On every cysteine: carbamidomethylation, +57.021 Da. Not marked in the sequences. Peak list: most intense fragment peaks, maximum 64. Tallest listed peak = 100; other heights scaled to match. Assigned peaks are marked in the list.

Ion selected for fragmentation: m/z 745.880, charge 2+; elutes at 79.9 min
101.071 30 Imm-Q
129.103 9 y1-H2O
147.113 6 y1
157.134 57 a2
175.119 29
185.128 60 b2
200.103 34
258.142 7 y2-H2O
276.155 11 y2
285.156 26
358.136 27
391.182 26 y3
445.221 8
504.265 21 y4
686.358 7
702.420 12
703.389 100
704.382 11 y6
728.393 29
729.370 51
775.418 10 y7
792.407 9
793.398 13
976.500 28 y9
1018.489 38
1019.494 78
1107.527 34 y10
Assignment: ALAQMSNATVIDEK - 99%
Molecular formula: C62H107N17O23S | Theoretical neutral mass: 1489.7446 Da | Matched intensity: 40% | Cleavages seen: 9 of 13 | Observed mass: 1489.745 Da | Residues whose order the peaks leave open: A1-L2, A3-Q4, S6-N7, T9-V10

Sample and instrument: The proteins had been digested by trypsin. Measured on Q Exactive.